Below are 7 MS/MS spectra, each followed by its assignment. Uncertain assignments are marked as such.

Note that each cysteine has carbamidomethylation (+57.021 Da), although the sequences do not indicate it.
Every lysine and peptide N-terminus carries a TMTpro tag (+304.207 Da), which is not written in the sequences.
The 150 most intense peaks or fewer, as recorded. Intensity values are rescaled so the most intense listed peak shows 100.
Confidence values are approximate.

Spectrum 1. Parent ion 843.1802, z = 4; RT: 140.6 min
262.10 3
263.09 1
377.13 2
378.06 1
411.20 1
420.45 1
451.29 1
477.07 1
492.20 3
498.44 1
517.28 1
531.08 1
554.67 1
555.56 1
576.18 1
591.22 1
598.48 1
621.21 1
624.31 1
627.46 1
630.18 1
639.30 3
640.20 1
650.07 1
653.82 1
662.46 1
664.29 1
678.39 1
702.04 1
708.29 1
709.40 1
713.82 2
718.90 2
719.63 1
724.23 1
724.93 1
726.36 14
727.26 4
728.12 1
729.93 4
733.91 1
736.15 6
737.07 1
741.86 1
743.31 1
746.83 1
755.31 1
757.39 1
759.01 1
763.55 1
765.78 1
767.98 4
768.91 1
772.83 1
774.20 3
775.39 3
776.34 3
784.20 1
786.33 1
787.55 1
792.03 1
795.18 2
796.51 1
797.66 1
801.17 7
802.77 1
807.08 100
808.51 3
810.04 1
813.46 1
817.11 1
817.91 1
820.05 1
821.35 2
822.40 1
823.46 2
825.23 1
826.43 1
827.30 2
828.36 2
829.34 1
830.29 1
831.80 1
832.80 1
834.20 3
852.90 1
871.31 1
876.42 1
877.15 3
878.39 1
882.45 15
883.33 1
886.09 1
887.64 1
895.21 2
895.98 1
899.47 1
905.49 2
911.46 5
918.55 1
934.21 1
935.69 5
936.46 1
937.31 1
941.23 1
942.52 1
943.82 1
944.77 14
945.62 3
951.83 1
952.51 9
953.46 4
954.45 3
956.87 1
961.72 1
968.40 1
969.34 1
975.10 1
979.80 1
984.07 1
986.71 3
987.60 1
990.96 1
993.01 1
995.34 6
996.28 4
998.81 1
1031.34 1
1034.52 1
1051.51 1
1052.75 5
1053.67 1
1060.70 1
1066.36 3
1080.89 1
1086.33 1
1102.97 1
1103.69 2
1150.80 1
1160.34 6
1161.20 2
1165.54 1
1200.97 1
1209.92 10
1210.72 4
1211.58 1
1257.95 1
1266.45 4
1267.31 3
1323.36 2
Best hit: VLYDAEISQIHQSVTDTNVILSM[Oxidation]DN[Deamidated]SR (prob. 98%)
Peak labels:
mz,ion
262.10,y2
492.20,y4
639.30,y5
726.36,y6
952.51,y8
944.77,b14 2+
1052.75,b16 2+
1160.34,b18 2+
1209.92,b19 2+
807.08,b19 3+
640.20,y5 isotope
727.26,y6 isotope
953.46,y8 isotope

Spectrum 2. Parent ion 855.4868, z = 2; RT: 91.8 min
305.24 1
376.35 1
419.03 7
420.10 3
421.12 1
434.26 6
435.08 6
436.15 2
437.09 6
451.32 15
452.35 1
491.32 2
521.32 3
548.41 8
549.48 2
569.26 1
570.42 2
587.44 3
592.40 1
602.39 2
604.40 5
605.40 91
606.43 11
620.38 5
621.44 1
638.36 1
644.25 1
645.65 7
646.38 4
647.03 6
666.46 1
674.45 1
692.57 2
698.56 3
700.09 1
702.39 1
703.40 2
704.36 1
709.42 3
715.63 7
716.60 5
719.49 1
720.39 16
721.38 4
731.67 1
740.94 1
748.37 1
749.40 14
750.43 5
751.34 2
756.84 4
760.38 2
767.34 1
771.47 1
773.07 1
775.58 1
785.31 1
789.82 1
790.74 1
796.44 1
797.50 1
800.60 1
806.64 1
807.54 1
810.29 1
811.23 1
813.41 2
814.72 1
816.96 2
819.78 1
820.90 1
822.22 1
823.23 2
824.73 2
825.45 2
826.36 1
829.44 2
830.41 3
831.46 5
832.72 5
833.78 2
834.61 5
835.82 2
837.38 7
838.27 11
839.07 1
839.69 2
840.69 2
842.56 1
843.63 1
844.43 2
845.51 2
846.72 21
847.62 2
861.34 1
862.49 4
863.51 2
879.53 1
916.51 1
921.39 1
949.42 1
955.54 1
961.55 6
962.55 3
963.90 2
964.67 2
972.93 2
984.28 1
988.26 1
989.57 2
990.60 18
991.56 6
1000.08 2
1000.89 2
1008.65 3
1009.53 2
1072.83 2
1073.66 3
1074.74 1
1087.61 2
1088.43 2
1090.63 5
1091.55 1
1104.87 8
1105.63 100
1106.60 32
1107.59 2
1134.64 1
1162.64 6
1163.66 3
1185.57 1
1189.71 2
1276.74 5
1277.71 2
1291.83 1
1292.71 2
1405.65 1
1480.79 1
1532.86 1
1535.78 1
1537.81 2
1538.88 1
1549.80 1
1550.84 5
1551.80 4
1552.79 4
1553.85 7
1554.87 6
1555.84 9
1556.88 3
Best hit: ESVELQN[Deamidated]GPK (prob. 99%)
Peak labels:
mz,ion
451.32,y1
548.41,y2
605.40,y3
720.39,y4
961.55,y6
1090.63,y7
1276.74,y9
521.32,b2
620.38,b3
749.40,b4
862.49,b5
990.60,b6
1105.63,b7
1162.64,b8
587.44,y3-H2O
703.40,y4-NH3
831.46,y5-NH3
1073.66,y7-NH3
844.43,b5-H2O
1087.61,b7-H2O
846.72,precursor-H2O 2+
452.35,y1 isotope
549.48,y2 isotope
606.43,y3 isotope
621.44,b3 isotope
704.36,y4-NH3 isotope
750.43,b4 isotope
863.51,b5 isotope
991.56,b6 isotope
1074.74,y7-NH3 isotope
1091.55,y7 isotope
1106.60,b7 isotope
1163.66,b8 isotope
1277.71,y9 isotope

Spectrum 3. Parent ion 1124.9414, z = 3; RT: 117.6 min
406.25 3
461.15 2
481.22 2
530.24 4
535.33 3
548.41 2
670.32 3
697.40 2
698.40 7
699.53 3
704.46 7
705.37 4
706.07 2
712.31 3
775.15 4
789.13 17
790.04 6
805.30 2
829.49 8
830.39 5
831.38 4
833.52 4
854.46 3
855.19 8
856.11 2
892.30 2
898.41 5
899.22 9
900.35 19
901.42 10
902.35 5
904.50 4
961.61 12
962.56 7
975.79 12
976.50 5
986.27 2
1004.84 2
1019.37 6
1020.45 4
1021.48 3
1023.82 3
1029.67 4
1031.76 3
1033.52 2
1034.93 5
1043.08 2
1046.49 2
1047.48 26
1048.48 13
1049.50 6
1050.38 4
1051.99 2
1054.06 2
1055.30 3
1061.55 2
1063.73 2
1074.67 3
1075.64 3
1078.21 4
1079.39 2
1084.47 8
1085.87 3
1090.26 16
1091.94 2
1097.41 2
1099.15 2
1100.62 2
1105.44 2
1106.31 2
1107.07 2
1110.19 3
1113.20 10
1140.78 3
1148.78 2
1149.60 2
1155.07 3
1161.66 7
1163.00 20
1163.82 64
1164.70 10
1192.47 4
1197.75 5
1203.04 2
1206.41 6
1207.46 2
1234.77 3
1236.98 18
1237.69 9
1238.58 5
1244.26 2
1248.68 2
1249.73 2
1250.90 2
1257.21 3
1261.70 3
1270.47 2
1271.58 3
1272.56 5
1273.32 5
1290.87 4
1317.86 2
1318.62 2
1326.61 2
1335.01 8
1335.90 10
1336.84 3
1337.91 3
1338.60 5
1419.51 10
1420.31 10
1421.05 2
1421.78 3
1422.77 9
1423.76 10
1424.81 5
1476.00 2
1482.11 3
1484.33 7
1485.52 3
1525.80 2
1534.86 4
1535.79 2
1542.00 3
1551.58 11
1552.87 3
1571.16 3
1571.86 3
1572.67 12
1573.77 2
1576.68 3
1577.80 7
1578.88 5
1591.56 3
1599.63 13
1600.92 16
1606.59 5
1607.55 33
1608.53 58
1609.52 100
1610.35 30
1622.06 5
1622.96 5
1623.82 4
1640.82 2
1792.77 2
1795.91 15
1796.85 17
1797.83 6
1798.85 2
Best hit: TEYMAFPKPFESSSSIGAEKPR isolated at M+1 (prob. 99%)
Peak labels:
mz,ion
704.46,y3
833.52,y4
904.50,y5
961.61,y6
1074.67,y7
1161.66,y8
1248.68,y9
1335.90,y10
1422.77,y11
1795.91,y14
898.41,y14 2+
1163.00,y16 2+
1236.98,y17 2+
1419.51,y20 2+
406.25,b1
535.33,b2
698.40,b3
829.49,b4
900.35,b5
1047.48,b6
789.13,b8 2+
975.79,b11 2+
1149.60,b15 2+
1599.63,b21 2+
670.32,a3
699.53,b3 isotope
705.37,y3 isotope
830.39,b4 isotope
901.42,b5 isotope
962.56,y6 isotope
1048.48,b6 isotope
1336.84,y10 isotope
1796.85,y14 isotope

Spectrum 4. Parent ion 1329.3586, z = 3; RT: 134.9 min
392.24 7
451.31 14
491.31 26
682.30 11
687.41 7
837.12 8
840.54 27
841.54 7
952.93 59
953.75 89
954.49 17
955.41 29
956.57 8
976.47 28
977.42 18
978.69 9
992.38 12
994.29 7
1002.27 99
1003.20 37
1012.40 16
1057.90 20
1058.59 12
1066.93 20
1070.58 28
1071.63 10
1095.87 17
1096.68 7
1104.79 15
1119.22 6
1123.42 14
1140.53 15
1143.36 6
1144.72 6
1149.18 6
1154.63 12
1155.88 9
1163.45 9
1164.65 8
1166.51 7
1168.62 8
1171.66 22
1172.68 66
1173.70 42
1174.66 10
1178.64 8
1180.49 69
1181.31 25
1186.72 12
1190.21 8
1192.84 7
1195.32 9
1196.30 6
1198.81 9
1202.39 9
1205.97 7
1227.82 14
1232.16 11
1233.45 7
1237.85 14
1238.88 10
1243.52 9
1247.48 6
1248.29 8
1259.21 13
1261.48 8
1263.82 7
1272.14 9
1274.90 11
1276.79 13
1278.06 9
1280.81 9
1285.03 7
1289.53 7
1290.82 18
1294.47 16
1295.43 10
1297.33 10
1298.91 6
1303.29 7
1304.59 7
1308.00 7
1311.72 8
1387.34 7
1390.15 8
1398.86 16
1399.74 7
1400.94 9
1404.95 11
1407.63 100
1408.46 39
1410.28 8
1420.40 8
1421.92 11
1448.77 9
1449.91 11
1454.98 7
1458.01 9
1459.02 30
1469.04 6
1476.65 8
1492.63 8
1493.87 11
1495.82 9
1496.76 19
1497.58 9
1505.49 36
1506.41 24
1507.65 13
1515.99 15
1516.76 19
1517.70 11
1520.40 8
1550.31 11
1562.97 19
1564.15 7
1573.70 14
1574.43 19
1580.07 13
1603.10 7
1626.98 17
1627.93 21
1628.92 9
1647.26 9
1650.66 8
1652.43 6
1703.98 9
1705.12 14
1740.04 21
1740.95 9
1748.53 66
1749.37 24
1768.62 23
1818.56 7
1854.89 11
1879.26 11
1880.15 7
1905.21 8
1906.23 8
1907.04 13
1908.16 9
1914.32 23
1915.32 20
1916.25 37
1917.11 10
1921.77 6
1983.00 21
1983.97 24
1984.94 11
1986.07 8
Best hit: SVPVCEPVPEIDNIEPSSN[Deamidated]KDDDFLEK (prob. 35%) or SVPVCEPVPEIDN[Deamidated]IEPSSNKDDDFLEK (prob. 25%)
Peak labels (top candidate):
mz,ion
451.31,y1
840.54,y4
955.41,y5
1070.58,y6
1907.04,y11
1180.49,y15 2+
1407.63,y19 2+
1505.49,y21 2+
1650.66,y23 2+
1748.53,y25 2+
392.24,b1
491.31,b2
687.41,b4
976.47,b6
1172.68,b8
1626.98,b12
1983.00,b15
1459.02,b21 2+
1516.76,b22 2+
1573.70,b23 2+
1647.26,b24 2+
1703.98,b25 2+
1768.62,b26 2+
1168.62,y7-NH3
1154.63,b8-H2O
1449.91,b21-H2O 2+
1144.72,a8
1398.86,b10 or y19-H2O 2+
841.54,y4 isotope
956.57,y5 isotope
977.42,b6 isotope
1071.63,y6 isotope
1173.70,b8 isotope
1627.93,b12 isotope
1908.16,y11 isotope
1983.97,b15 isotope

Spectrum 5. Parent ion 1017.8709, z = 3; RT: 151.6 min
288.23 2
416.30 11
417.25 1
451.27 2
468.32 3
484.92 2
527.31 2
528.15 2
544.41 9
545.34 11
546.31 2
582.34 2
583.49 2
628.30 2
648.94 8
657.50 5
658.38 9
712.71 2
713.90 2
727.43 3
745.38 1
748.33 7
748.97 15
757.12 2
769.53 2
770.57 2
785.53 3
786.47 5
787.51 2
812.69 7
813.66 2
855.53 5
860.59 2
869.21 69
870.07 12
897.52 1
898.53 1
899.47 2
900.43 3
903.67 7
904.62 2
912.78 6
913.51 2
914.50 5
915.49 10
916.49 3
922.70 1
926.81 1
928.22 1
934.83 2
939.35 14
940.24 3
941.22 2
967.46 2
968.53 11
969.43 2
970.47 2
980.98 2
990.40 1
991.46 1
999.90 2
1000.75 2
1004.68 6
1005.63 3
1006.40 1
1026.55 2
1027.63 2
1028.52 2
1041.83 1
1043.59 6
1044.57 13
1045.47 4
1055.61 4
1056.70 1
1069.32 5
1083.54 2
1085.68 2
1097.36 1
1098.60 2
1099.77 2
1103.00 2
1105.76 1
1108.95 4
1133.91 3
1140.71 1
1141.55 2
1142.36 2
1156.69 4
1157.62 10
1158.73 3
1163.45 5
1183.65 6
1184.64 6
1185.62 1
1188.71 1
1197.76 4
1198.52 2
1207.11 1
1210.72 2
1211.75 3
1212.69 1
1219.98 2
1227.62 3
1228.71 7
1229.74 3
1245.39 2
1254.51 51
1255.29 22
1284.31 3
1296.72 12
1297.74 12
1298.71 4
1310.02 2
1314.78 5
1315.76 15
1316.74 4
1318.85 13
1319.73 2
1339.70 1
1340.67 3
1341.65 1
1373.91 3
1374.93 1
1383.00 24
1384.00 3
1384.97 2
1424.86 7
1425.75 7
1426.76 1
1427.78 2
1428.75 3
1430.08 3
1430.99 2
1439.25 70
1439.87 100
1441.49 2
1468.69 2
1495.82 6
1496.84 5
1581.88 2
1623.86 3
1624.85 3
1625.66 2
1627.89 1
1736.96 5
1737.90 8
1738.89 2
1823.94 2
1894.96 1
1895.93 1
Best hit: YCVQLSQIQAQISALEEQLQ[Deamidated]QIR (prob. 50%) or YCVQLSQIQAQISALEEQ[Deamidated]LQQIR (prob. 40%)
Peak labels (top candidate):
mz,ion
416.30,y3
545.34,y4
658.38,y5
786.47,y6
915.49,y7
1044.57,y8
1157.62,y9
1228.71,y10
1315.76,y11
1428.75,y12
468.32,b1
727.43,b3
855.53,b4
968.53,b5
1055.61,b6
1183.65,b7
1296.72,b8
648.94,b8 2+
1424.86,b9
1495.82,b10
1623.86,b11
1736.96,b12
869.21,b12 2+
1004.68,b15 2+
1197.76,b18 2+
1254.51,b19 2+
1318.85,b20 2+
1383.00,b21 2+
1439.25,b22 2+
1211.75,y10-NH3
1737.90,y15-H2O
939.35,b14-H2O 2+
417.25,y3 isotope
546.31,y4 isotope
787.51,y6 isotope
916.49,y7 isotope
969.43,b5 isotope
1045.47,y8 isotope
1056.70,b6 isotope
1158.73,y9 isotope
1212.69,y10-NH3 isotope
1229.74,y10 isotope
1297.74,b8 isotope
1316.74,y11 isotope
1425.75,b9 isotope
1496.84,b10 isotope
1624.85,b11 isotope

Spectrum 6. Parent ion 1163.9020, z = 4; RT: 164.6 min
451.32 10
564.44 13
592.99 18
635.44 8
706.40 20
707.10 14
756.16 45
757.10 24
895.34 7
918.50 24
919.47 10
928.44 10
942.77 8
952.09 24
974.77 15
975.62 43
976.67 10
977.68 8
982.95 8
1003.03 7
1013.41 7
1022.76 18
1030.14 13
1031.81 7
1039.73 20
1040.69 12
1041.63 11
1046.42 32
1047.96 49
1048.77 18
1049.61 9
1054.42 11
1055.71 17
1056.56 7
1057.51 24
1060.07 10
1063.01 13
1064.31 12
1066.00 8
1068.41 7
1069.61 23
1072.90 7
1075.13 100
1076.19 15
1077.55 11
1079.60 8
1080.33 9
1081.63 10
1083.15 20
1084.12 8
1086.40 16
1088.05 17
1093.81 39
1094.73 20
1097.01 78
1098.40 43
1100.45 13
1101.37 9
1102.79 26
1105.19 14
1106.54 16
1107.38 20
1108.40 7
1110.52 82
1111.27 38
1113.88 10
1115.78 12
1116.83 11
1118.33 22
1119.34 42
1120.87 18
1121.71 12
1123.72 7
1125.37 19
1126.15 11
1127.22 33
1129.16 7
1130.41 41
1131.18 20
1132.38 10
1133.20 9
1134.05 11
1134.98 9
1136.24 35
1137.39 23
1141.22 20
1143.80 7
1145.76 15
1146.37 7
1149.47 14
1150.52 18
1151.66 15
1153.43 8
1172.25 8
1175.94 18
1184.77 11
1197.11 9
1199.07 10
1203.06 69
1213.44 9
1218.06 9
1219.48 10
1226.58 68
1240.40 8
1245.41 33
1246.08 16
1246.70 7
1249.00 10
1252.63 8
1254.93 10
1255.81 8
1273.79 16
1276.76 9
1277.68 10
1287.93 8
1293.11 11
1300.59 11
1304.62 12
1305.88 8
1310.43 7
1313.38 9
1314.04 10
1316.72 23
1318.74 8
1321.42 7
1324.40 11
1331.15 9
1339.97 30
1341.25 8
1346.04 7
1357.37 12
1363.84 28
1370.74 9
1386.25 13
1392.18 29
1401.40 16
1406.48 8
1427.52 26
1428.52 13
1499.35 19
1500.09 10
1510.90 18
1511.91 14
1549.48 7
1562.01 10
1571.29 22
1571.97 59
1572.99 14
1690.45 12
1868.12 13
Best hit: KQGFDLN[Deamidated]VPGGEIDASLKAPDVDVNIAGPDAALK (prob. 85%) or KQ[Deamidated]GFDLNVPGGEIDASLKAPDVDVNIAGPDAALK (prob. 5%)
Peak labels (top candidate):
mz,ion
451.32,y1
564.44,y2
635.44,y3
706.40,y4
918.50,y6
975.62,y7
1046.42,y8
1273.79,y10
1571.29,y26 2+
1047.96,y26 3+
1069.61,b4
1184.77,b5
592.99,b5 2+
707.10,b7 2+
1690.45,b24 2+
1127.22,b24 3+
1203.06,b26 3+
1868.12,b28 2+
1339.97,b31 3+
1119.34,y28 3+ or b16 2+
1392.18,b18 2+ or y22-H2O 2+
919.47,y6 isotope
976.67,y7 isotope

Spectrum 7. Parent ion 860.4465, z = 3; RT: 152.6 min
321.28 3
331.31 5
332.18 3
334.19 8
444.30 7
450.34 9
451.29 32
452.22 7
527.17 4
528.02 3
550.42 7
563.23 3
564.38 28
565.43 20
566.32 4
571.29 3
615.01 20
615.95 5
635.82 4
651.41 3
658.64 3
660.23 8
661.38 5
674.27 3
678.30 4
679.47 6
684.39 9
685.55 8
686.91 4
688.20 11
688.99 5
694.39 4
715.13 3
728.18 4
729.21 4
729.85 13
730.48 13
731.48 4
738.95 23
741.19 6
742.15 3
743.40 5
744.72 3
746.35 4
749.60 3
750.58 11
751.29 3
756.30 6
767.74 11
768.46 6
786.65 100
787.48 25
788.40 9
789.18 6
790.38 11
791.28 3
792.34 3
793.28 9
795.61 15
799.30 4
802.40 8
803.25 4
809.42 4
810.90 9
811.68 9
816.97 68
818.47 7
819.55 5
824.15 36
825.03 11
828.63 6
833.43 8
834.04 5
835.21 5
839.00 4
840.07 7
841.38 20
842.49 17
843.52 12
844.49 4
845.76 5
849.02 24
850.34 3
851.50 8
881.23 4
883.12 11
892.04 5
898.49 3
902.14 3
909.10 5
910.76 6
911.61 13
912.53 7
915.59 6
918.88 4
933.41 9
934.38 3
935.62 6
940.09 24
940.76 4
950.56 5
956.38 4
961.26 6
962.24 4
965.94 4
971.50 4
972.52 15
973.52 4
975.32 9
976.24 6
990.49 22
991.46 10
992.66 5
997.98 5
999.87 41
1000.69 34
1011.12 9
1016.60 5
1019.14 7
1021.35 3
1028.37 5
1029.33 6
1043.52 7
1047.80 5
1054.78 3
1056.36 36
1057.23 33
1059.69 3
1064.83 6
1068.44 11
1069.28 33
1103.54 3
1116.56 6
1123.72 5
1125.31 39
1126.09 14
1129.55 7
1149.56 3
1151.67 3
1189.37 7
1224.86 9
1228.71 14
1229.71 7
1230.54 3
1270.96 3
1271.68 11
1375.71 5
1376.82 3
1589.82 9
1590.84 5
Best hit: VQEEPELVFTLGDCDVIQAL (prob. 90%)
Peak labels:
mz,ion
444.30,y4
818.47,y7
933.41,y8
990.49,y9
1103.54,y10
790.38,b4
1016.60,b6
1129.55,b7
1228.71,b8
615.01,b8 2+
1375.71,b9
738.95,b10 2+
1589.82,b11
795.61,b11 2+
824.15,b12 2+
1068.44,b16 2+
1125.31,b17 2+
1224.86,b19 2+
972.52,y9-H2O
729.85,b10-H2O 2+
786.65,b11-H2O 2+
791.28,b4 isotope
934.38,y8 isotope
991.46,y9 isotope
1229.71,b8 isotope
1376.82,b9 isotope
1590.84,b11 isotope

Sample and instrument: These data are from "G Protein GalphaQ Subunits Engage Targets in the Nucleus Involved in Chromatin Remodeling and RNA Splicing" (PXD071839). The biological material was derived from Homo sapiens. Experimental condition: strain: HEK293A; material: cells; extract: streptavidin pulldown of biotinylated proteins; multiplexed conditions: Galphaq(Q209L)-TurboID, Galphaq(wild type)-TurboID, TurboID-CaaX control. The proteins were cleaved with trypsin. Spectra were acquired by CID fragmentation; the instrument was Orbitrap Fusion. Fragment masses are of low resolution, good to about 0.5 m/z.